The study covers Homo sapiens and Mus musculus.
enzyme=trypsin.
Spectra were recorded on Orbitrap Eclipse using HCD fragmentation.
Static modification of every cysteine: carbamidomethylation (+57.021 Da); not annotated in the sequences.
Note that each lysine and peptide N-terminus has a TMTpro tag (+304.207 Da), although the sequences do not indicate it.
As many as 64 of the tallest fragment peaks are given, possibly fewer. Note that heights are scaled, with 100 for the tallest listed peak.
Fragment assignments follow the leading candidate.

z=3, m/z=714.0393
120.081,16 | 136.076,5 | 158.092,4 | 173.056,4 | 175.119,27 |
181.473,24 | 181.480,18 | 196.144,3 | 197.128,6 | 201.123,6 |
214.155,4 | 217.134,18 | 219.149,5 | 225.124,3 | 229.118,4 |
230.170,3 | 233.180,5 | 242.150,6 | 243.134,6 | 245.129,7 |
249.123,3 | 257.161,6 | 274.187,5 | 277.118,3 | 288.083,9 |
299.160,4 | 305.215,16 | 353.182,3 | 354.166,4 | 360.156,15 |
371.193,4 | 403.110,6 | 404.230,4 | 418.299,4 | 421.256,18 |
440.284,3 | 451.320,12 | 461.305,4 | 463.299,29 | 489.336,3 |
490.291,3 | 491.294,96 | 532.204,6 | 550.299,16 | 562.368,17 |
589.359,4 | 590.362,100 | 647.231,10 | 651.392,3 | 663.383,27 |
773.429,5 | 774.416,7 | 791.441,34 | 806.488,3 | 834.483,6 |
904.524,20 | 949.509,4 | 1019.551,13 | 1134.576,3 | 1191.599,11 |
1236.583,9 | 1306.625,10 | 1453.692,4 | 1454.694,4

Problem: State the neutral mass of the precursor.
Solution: 2139.096 Da. Working: subtract the proton mass 1.00728 from the m/z, then multiply by 3.

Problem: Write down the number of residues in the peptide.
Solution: It contains 15 residues.

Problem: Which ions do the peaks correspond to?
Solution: [(590.362, "b2"), (491.294, "b1"), (791.441, "y6"), (463.299, "a1"), (663.383, "y5"), (175.119, "y1"), (904.524, "y7"), (217.134, "int(PF-CO)"), (421.256, "y3"), (562.368, "a2"), (305.215, "cleaved tag"), (120.081, "imm F"), (550.299, "y4"), (360.156, "int(PFD)"), (1019.551, "y8"), (1191.599, "y10"), (1306.625, "y11"), (647.231, "int(PFDGDD)"), (1236.583, "b8"), (288.083, "int(DGD)"), (774.416, "y6-NH3"), (245.129, "int(PF)"), (532.204, "int(PFDGD)"), (403.110, "int(DGDD)"), (197.128, "int(VP)"), (242.150, "int(IQ)"), (257.161, "y2-NH3"), (834.483, "b4"), (243.134, "int(LE)"), (201.123, "int(DI-CO)"), (274.187, "y2"), (773.429, "y6-H2O"), (173.056, "int(DG)"), (404.230, "y3-NH3"), (158.092, "y1-NH3"), (1454.694, "y12+i"), (949.509, "b5"), (229.118, "int(DI)"), (1453.692, "y12"), (371.193, "int(QLE)"), (214.155, "int(IQ-CO)"), (1134.576, "y9"), (249.123, "int(EF-CO)"), (353.182, "int(QLE-H2O)"), (225.124, "int(LE-H2O)"), (277.118, "int(EF)"), (806.488, "a4")]

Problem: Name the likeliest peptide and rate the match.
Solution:
* WVPFDGDDIQLEFVR (99%)